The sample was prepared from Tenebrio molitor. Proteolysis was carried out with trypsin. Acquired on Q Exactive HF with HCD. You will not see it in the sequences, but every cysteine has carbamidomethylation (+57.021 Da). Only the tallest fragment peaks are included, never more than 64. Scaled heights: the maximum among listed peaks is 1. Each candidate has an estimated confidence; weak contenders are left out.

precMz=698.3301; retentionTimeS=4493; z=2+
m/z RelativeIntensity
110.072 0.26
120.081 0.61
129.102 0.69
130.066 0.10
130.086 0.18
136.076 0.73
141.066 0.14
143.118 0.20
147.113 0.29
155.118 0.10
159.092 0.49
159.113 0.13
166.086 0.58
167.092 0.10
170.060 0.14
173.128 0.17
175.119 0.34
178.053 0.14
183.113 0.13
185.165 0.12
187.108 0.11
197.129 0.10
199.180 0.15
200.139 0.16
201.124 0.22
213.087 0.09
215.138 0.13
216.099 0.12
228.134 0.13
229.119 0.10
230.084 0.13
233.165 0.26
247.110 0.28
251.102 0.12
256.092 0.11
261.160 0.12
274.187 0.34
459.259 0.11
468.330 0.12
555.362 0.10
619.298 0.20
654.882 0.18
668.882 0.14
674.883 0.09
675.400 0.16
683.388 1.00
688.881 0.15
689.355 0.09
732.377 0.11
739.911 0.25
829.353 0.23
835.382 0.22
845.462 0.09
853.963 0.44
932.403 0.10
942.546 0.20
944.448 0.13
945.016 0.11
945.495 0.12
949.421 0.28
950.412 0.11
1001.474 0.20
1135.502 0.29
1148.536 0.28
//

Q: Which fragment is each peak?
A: y_1 175.119; y_2 274.187; y_7 835.382; y_8 949.421; y_9 1135.502; b_2 261.160; y_8-NH3 932.403; a_2 233.165; imm F 120.081; imm W 159.092

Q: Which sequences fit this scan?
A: IFWNSETEDVR
Assignment confidence: almost certain, 99%

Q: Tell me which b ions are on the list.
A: b2.

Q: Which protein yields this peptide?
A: Regucalcin (GEV33_010963, A0A8J6HCQ4), residues 1202 to 1212.